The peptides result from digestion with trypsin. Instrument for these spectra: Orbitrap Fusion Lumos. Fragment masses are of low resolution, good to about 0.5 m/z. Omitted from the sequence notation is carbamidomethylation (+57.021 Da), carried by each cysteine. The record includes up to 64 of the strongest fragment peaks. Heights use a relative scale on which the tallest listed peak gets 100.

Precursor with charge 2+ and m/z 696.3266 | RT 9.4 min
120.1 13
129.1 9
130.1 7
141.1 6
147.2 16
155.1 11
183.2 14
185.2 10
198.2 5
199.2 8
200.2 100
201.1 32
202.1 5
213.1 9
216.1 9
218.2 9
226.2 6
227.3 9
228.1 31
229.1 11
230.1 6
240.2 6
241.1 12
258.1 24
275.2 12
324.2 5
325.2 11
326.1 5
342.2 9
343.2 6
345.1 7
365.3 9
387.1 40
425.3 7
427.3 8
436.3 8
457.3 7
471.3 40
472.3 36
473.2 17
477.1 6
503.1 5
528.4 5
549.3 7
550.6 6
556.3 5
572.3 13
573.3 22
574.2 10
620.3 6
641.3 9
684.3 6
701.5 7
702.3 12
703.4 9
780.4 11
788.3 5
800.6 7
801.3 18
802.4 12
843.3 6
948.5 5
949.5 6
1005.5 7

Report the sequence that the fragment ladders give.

The precursor m/z of 696.3266 at charge 2+ translates to a neutral mass of 1390.639 Da.

Starting from water plus a proton (19.018), the y series reads from the C-terminus:
y1 147.2: +128.2 = K/Q
y2 218.2: +71.0 = A
y3 365.3: +147.1 = F
y4 436.3: +71.0 = A
y5 549.3: +113.0 = L/I
y6 620.3: +71.0 = A
y7 780.4: +160.1 = C(+57.02)
y9 1005.5: +225.1 = a gap that may be K/Q + P (this step gives no order)
Going from the last y ion to the whole peptide (MH+): 386.1 = a gap that this step does not resolve

Reading the b ions from the N-terminus, with a proton (1.007) as the start:
b2 258.1: +257.1 = a gap that may be A + W, or C(+57.02) + P, or E + K/Q, or R + T (this step gives no order)
b3 387.1: +129.0 = E
b? 843.3: +456.2 = a gap that this step does not resolve

Reading, N- to C-terminus: <257.1>E<225.1>CALAFA(K/Q) (unresolved stretches are given as masses). Each L may be isoleucine.

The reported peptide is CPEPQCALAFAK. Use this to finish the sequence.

C(cam)P weighs 257.083, for the gap of 257.1.
PQ weighs 225.111, for the gap of 225.1.
The peptide's calculated mass is 1390.637 Da.

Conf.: confident
Explained peaks:
- immonium F, 120.1
- y1-H2O+, 129.1
- y1+, 147.2
- y2-H2O+, 200.2
- y2+, 218.2
- b2-H2O+, 240.2
- b2+, 258.1
- y3+, 365.3
- b3+, 387.1
- y4+, 436.3
- y5+, 549.3
- y6+, 620.3
- y7+, 780.4
- b7+, 843.3
- y9+, 1005.5